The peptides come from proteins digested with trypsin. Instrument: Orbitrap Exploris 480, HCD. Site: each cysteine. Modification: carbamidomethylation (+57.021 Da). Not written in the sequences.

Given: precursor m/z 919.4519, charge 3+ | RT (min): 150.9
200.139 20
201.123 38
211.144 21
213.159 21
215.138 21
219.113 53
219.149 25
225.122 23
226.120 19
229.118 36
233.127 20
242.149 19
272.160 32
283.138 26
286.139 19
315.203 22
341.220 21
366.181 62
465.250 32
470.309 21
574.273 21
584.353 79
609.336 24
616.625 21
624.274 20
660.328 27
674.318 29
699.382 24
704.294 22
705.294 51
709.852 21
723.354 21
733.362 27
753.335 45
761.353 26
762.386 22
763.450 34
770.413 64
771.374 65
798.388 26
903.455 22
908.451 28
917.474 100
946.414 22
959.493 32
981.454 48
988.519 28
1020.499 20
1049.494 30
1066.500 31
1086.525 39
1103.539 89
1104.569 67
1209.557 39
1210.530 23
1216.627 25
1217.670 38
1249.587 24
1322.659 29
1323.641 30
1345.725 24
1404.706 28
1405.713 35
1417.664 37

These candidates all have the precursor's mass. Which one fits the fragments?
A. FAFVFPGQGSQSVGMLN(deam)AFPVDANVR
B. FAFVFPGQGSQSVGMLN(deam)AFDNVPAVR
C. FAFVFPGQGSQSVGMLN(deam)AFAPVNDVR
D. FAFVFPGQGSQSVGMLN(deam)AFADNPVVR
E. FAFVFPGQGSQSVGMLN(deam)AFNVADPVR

Choice D, FAFVFPGQGSQSVGMLN(deam)AFADNPVVR. The counts of b and y ions that match are 10 for A, 10 for B, 11 for C, 13 for D and 10 for E.

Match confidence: 0.99
Fragment annotation:
219.11: b2
283.14: internal-PGQ
366.18: b3
465.25: b4
470.31: y4
584.35: y5
699.38: y6
770.41: y7
903.46: y17(2+)
917.47: y8
988.52: y9
1020.50: b10-H2O
1086.53: y10-NH3
1103.54: y10
1216.63: y11
1404.71: y13
1405.71: y13 13C